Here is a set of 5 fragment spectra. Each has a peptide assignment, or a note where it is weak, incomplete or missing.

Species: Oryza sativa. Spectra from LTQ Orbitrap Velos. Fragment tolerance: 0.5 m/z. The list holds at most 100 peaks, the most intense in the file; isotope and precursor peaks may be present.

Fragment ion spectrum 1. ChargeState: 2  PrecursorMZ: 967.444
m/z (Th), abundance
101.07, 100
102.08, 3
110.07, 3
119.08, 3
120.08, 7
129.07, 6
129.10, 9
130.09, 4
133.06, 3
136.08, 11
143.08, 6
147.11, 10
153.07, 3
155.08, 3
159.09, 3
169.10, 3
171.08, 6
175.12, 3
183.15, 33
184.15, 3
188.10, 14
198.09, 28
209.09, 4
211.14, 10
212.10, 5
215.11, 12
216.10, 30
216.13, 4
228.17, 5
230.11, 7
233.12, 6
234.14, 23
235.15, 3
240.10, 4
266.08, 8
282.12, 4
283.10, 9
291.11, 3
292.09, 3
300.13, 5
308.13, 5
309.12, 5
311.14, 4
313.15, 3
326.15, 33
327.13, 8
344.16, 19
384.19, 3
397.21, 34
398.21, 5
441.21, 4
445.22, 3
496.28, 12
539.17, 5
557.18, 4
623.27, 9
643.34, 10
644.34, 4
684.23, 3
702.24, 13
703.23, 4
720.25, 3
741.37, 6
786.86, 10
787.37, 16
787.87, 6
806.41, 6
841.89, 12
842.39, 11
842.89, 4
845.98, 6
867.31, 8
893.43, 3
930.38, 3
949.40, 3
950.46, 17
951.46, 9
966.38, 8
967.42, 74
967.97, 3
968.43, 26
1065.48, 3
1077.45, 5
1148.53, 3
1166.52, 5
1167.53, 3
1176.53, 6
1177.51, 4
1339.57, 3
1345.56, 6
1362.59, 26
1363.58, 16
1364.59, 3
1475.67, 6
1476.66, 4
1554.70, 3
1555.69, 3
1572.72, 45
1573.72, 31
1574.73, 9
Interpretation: not identified

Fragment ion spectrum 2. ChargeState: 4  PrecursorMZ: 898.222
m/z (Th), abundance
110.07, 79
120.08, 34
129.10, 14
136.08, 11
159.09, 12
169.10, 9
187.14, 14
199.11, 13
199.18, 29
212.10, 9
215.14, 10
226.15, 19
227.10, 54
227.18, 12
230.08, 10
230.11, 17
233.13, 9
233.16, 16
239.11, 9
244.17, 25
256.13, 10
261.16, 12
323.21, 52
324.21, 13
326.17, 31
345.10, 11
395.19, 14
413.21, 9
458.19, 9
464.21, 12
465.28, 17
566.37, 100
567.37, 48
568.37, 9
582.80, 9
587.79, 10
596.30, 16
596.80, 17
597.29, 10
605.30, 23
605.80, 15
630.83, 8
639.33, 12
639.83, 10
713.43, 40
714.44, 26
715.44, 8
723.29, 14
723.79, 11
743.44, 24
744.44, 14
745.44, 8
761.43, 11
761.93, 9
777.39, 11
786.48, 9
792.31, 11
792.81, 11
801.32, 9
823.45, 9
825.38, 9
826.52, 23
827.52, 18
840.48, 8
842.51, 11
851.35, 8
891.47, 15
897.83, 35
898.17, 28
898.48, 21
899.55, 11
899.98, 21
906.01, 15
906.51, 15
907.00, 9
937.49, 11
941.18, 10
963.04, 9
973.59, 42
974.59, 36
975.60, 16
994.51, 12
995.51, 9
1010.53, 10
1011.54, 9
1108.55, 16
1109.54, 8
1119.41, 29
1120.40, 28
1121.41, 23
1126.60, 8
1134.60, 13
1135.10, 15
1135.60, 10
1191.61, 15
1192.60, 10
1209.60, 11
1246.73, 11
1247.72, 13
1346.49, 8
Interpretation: unknown

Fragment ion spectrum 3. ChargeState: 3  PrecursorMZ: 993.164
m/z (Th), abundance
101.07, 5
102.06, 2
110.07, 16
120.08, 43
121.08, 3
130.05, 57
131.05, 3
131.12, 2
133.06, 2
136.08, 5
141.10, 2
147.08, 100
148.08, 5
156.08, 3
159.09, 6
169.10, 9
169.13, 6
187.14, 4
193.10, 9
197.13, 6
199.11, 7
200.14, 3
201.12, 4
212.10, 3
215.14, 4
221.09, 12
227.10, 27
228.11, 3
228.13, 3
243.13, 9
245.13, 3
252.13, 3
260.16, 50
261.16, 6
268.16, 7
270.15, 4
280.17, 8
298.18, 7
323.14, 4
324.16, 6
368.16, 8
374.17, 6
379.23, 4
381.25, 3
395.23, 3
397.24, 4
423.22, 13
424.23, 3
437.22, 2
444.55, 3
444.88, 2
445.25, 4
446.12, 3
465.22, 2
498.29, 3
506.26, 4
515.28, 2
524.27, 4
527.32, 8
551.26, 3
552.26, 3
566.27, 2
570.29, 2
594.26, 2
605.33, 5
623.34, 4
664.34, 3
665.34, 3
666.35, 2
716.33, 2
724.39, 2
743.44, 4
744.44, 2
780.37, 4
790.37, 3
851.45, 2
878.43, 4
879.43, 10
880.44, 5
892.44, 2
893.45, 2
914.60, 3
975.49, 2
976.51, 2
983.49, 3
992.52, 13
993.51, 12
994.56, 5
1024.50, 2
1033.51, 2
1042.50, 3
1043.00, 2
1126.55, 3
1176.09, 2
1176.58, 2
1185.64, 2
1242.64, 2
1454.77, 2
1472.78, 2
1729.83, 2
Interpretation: unknown

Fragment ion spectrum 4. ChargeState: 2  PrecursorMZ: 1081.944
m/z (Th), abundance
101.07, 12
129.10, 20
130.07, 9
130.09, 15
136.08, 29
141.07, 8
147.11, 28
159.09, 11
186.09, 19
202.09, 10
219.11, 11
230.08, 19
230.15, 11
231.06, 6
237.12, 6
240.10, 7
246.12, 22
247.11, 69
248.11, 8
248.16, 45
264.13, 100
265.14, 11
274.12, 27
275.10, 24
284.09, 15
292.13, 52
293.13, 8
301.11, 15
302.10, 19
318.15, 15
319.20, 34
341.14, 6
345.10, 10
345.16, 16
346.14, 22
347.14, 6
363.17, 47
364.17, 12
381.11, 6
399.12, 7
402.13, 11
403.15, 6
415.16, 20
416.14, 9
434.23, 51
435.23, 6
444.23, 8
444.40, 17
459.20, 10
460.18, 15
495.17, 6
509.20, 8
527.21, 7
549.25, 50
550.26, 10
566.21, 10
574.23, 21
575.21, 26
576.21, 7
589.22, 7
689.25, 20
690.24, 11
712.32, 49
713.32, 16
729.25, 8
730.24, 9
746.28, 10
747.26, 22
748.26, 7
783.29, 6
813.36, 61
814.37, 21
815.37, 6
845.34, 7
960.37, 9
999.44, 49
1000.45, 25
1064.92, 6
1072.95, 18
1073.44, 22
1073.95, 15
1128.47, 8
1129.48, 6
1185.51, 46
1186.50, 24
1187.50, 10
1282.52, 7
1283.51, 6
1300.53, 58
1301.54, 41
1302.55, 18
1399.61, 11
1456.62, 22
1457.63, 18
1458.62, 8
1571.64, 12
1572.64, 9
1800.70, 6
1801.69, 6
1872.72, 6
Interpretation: no confident match

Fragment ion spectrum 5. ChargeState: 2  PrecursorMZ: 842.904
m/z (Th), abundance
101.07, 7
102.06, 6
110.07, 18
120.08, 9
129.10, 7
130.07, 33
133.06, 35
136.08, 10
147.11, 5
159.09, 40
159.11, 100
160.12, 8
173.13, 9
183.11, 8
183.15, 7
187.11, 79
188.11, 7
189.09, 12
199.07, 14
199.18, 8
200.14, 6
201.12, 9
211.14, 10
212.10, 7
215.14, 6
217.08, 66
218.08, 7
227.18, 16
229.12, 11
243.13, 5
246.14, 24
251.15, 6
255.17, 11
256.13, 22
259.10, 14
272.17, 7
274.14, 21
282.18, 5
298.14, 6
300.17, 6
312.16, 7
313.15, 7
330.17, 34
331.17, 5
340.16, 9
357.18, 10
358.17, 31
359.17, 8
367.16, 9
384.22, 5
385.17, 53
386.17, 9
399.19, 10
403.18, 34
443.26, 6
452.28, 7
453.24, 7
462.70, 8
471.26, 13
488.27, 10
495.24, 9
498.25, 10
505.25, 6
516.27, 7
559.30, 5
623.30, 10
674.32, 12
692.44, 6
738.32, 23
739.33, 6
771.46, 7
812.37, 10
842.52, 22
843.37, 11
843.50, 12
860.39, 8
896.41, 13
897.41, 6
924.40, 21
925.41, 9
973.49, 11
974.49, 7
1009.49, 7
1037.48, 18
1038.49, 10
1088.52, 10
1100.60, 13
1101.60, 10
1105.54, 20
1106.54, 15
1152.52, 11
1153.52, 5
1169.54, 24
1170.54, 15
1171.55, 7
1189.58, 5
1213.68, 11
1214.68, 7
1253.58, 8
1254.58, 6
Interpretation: none found